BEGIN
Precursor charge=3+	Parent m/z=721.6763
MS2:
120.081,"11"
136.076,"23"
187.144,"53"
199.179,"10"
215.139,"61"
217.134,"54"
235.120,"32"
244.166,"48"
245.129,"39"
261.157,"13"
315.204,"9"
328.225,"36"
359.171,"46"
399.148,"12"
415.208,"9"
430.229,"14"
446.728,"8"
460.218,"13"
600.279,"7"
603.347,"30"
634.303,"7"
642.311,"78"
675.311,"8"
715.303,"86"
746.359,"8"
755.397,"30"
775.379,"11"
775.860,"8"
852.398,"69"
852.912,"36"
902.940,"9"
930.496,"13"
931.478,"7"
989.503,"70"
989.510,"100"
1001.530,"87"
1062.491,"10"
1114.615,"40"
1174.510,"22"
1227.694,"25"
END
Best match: PFNTPGPNAYDPHLPDDAPK (confidence 99%)
Modifications: none
Molecular formula: C98H139N25O31
Calculated monoisotopic mass: 2162.0069 Da
Precursor mass error: +0.1 ppm
Intensity explained: 50%
Backbone bonds with an ion: 12 of 19
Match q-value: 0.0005
From protein: Uncharacterized protein LOC113508408 isoform X1 (LOC113508408, A0A7E5X3K0)
Location: 641-660
Organism: Trichoplusia ni
Observed mass: 2162.007 Da
Order not shown by the fragments: P1-F2, P5-G6, P7-A9, Y10-D11, P15-D16, P19-K20
Peaks accounted for:
  120.081 imm. F
  136.076 imm. Y
  217.134 a2
  235.120 internal PH
  244.166 y2
  245.129 b2
  315.204 y3
  359.171 b3
  399.148 internal PDDA
  430.229 y4
  446.728 y8++
  460.218 b4
  600.279 internal PGPNAY
  634.303 y11++
  642.311 y6
  675.311 internal PHLPDD
  755.397 y7
  775.379 y14++
  852.398 y16++
  902.940 y17++
  989.503 y9
  1174.510 b11

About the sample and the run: Organisms in this study: Spodoptera frugiperda and Trichoplusia ni. Sample conditions: strain: High Five; material: cells; extract: tryptic peptides, high pH reversed-phase prefractionated; method: MaxQuant Andromeda peak list, HCD FTMS. The protein sample was treated with trypsin for digestion. Multiply charged fragments may be listed at their singly charged m/z, since the data were charge-deconvoluted.